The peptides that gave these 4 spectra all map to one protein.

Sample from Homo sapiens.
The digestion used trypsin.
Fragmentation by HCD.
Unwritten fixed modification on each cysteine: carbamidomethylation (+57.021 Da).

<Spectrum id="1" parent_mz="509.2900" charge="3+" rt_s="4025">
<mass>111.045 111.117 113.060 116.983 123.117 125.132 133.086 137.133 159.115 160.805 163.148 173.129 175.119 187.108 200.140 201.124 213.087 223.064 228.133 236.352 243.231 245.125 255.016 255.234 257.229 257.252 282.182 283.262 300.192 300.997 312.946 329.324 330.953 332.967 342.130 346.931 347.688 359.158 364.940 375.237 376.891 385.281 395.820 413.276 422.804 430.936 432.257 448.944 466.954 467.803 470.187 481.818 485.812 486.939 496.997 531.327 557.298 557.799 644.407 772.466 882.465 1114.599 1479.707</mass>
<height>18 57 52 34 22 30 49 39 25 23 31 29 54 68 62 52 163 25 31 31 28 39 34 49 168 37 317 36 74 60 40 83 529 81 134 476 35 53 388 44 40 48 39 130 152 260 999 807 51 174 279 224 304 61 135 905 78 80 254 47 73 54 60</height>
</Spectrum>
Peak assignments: y1 +R (175.119) | y3 +IS (375.237) | y4 +G (432.257) | y5 +V (531.327) | y6 +I (644.407) | y7 +Q (772.466) | y10++ +PDE (557.298) | b2 +VS (187.108) | b3 +L (300.192) | b4 +L (413.276) | b8 (882.465) | y2-NH3 (245.125) | b3-H2O (282.182) | a2 (159.115) | a4 (385.281) | int. PDE (342.130) | int. PDEQ (470.187) | y10++ isotope (557.799)
Rank 1: VSLLPDEQIVGISR
Match probability: 90%

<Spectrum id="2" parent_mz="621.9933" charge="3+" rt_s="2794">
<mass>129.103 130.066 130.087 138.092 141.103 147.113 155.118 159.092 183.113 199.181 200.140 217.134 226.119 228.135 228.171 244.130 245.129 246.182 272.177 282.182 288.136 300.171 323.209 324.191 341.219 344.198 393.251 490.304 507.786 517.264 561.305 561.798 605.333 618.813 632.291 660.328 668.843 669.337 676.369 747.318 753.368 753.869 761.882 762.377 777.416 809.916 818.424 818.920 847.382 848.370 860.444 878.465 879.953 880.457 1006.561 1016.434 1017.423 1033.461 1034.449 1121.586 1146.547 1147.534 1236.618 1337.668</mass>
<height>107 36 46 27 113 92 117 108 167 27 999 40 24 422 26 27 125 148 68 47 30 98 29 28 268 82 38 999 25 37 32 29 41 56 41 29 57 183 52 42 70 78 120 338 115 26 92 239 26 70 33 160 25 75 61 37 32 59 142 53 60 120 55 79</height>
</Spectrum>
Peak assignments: y1 +K (147.113) | y2 +V (246.182) | y3 +F (393.251) | y4 +P (490.304) | y5 +D (605.333) | y6 +A (676.369) | y7 +T (777.416) | y8 +T (878.465) | y9 +K (1006.561) | y10 +D (1121.586) | y10++ (561.305) | y11 +N[+0.9840] (1236.618) | y11++ (618.813) | y12 +T (1337.668) | y12++ (669.337) | y13++ +W (762.377) | y14++ +I (818.920) | b2 +NL (228.135) | b3 +I (341.219) | y1-H2O (129.103) | y1-NH3 (130.087) | y2-H2O (228.171) | y8-H2O (860.444) | y12-H2O++ (660.328) | y13-H2O++ (753.368) | y13-NH3++ (753.869) | y14-H2O++ (809.916) | b3-H2O (323.209) | b3-NH3 (324.191) | a2 (200.140) | int. PF-CO (217.134) | int. DK (244.130) | int. PF (245.129) | int. IW-CO (272.177) | int. WT (288.136) | int. IW (300.171) | int. PFV (344.198) | Imm-W (159.092)
Rank 1: NLIWTN[+0.9840]DKTTADPFVK
Match probability: 99%

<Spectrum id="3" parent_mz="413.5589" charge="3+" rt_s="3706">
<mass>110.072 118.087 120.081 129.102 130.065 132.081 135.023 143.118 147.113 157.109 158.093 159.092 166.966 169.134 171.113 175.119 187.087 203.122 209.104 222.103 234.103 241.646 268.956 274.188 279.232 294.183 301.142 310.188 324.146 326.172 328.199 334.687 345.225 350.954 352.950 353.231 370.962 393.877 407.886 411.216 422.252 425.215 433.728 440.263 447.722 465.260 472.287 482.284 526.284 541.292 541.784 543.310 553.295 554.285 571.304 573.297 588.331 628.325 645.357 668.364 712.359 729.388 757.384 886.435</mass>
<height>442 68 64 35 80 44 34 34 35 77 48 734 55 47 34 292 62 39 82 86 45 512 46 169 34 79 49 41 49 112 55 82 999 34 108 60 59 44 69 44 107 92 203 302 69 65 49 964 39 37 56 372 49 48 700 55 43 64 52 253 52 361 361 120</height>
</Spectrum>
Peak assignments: y1 +R (175.119) | y2 +V (274.188) | y3 +A (345.225) | y4 +H (482.284) | y4++ (241.646) | y5 +W (668.364) | y5++ (334.687) | y7 +SM (886.435) | y9++ +PV (541.784) | b3 +RPV (353.231) | b4 +S (440.263) | b5 +M (571.304) | b6 +W (757.384) | b7++ +H (447.722) | y1-H2O (157.109) | y1-NH3 (158.093) | y3-NH3 (328.199) | y4-NH3 (465.260) | y5-NH3++ (326.172) | b4-H2O (422.252) | b5-H2O (553.295) | a5 (543.310) | a6 (729.388) | precursor-NH3+++ (407.886) | int. AV-CO (143.118) | int. AV (171.113) | int. HA (209.104) | int. WH (324.146) | Imm-H (110.072) | Imm-W (159.092)
Rank 1: RPVSMWHAVR
Match probability: 99%

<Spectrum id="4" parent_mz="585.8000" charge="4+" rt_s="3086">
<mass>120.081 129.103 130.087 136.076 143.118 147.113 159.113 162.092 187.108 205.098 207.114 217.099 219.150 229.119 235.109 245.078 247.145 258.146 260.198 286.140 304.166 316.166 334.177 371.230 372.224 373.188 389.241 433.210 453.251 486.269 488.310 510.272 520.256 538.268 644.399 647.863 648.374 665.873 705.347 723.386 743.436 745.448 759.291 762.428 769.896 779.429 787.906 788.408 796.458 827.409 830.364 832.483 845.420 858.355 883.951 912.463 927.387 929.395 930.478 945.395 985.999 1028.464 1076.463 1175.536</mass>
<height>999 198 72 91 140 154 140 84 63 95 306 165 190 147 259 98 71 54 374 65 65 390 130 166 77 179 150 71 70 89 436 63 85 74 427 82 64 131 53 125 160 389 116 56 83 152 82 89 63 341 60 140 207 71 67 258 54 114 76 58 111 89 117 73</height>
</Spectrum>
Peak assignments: y1 +K (147.113) | y2 +L (260.198) | y3 +E (389.241) | y4 +V (488.310) | y6 +GV (644.399) | y7 +T (745.448) | y8 +S (832.483) | y12++ (665.873) | y13++ +D (723.386) | y14++ +E (787.906) | y15++ +D (845.420) | y17++ +GI (930.478) | b2 +FS (235.109) | b3 +V (334.177) | b5 +FG (538.268) | y1-H2O (129.103) | y1-NH3 (130.087) | y3-H2O (371.230) | b2-H2O (217.099) | b3-H2O (316.166) | b5-H2O (520.256) | a2 (207.114) | a5 (510.272) | int. SV-CO (159.113) | int. SV (187.108) | int. FG (205.098) | int. VF-CO (219.150) | int. ID (229.119) | int. DE (245.078) | int. VF (247.145) | int. TGV (258.146) | int. GID (286.140) | int. VFG (304.166) | int. FGID (433.210) | Imm-F (120.081) | y14++ isotope (788.408)
Rank 1: FSVFGIDEDERNVSTGVVELK
Match probability: 99%

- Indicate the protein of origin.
  Synaptotagmin-12 (SYT12, Q8IV01).

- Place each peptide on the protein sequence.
  VSLLPDEQIVGISR (194-207), FSVFGIDEDERNVSTGVVELK (237-257), NLIWTNDKTTADPFVK (309-324), RPVSMWHAVR (410-419).

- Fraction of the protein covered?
  Coverage by residue: 61 of 421 (14%).